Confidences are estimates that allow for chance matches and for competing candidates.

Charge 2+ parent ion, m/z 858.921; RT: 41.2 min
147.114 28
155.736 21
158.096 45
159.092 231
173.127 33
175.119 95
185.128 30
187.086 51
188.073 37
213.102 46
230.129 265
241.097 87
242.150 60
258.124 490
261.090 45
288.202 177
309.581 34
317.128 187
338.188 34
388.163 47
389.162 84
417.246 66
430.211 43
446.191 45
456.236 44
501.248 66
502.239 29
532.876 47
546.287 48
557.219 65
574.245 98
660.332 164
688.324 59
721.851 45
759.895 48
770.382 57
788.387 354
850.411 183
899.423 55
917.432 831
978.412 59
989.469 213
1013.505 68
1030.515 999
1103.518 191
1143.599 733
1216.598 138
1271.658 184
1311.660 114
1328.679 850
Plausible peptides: {"WAMGQLLEQNEELR": "99%"}
Modifications: none
Elemental formula: C74H117N21O24S
Explained intensity: 82%
Cleavages seen: 12 of 13
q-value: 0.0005
Precursor neutral mass: 1715.827 Da
Order not shown by the fragments: W1-A2
Marked peaks:
175.119 y1
288.202 y2
417.246 y3
546.287 y4
660.332 y5
788.387 y6
917.432 y7
1030.515 y8
1143.599 y9
1271.658 y10
1328.679 y11
258.124 b2
389.162 b3
446.191 b4
574.245 b5
770.382 y6-H2O
899.423 y7-H2O
1311.660 y11-NH3
721.851 y12-NH3^2
557.219 b5-NH3
230.129 a2
850.411 prec-NH3^2
242.150 int. QL
317.128 int. MGQ
388.163 int. AMGQ
430.211 int. MGQL
159.092 imm(W)

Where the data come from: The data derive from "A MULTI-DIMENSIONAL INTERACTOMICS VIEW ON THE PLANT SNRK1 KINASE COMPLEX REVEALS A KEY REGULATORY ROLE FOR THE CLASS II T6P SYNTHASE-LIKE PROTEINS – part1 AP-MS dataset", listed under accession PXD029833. Sampled organism(s): Arabidopsis thaliana. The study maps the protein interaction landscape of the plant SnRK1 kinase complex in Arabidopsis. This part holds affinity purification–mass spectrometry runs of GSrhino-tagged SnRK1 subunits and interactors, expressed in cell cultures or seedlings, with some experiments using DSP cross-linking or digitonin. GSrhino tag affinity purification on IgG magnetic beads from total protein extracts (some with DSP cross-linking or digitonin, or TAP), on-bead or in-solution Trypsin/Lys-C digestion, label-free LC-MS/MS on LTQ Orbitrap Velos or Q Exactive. The enzyme used for digestion was trypsin.